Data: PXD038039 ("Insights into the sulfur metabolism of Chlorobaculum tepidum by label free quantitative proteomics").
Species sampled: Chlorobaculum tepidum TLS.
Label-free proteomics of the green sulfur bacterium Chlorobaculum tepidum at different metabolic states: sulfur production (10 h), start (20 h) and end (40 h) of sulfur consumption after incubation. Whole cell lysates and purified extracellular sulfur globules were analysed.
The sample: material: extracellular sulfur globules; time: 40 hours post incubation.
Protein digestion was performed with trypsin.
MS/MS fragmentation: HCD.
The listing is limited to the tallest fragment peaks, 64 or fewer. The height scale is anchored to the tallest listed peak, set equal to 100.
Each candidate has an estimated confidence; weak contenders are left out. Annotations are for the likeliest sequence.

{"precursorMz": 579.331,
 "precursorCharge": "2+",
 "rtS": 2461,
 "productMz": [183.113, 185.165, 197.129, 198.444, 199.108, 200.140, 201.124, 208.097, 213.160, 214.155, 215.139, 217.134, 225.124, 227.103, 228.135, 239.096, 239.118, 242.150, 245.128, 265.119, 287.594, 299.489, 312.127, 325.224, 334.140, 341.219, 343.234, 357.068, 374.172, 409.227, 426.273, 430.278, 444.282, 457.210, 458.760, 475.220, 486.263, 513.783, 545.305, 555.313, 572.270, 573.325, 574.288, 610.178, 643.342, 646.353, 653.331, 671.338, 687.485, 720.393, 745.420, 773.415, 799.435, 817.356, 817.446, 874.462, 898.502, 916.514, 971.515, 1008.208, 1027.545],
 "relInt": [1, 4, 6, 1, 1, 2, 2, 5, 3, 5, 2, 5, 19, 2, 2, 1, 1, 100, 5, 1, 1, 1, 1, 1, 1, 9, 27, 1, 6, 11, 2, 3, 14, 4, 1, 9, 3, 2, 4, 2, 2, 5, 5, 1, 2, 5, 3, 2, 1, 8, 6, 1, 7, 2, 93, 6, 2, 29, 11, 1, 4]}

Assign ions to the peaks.
197.129 (internal VP), 199.108 (internal TP), 200.140 (internal QV-CO), 214.155 (a2), 217.134 (internal PF-CO), 225.124 (b2-NH3), 228.135 (internal QV), 242.150 (b2), 245.128 (internal PF), 325.224 (y3-H2O), 341.219 (b3), 343.234 (y3), 374.172 (internal PFE), 409.227 (y7++), 426.273 (y4-H2O), 444.282 (y4), 458.760 (y8++), 475.220 (internal PFET), 513.783 (y9-H2O++), 555.313 (y5-H2O), 572.270 (internal PFETP), 573.325 (y5), 671.338 (internal PFETPV), 720.393 (y6), 799.435 (y7-H2O), 817.446 (y7), 898.502 (y8-H2O), 916.514 (y8), 1027.545 (y9-NH3)

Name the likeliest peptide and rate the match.
LQVPFETPVK (confidence 0.99)
Further peaks fit a co-eluting peptide: WPEVTDVVGR, charge 2, m/z 579.30; its peaks: 430.278 (y4), 545.305 (y5), 646.353 (y6), 745.420 (y7), 874.462 (y8), 971.515 (y9)